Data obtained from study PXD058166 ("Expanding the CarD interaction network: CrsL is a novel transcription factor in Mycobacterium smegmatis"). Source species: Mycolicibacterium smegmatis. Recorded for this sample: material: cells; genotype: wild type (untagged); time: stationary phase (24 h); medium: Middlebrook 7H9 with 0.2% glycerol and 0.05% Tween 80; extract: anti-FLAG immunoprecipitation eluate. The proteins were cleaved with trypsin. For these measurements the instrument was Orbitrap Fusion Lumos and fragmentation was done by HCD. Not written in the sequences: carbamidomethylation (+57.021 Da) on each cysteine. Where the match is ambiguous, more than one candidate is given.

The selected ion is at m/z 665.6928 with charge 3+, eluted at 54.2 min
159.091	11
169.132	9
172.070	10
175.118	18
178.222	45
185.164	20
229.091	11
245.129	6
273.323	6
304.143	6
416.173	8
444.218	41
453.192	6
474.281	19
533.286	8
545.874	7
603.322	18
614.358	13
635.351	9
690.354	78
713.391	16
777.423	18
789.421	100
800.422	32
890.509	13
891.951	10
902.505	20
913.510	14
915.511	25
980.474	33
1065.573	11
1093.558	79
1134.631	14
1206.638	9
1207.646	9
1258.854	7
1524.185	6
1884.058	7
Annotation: y1 +R 175.118, y3 +WI 474.281, y4 +E 603.322, y5 +S 690.354, y6 +V 789.421, y7 +I 902.505, y17^2 891.951, b6 635.351, b11 980.474, b12 +L 1093.558, b13 +I 1206.638, a2 185.164, imm(W) 159.091, b13+i 1207.646
Proposed peptide: VLDVAHSGSGGLIVSEWIR (0.99)
Molecular formula: C89H143N25O27 | Precursor error: -1.0 ppm | Intensity explained: 56% | Backbone bonds with an ion: 9 of 18 | Protein match: Integral membrane protein MviN, putative (MSMEG_6929, A0R7I5) | Location: 803-821 | Taxon: Mycolicibacterium smegmatis | Measured neutral mass: 1994.057 Da
Probably mixed in: NGGWLSGLVPGDR (2+), giving b2 172.070, b3 229.091, y4 444.218, y7 713.391, y8 800.422, y9 913.510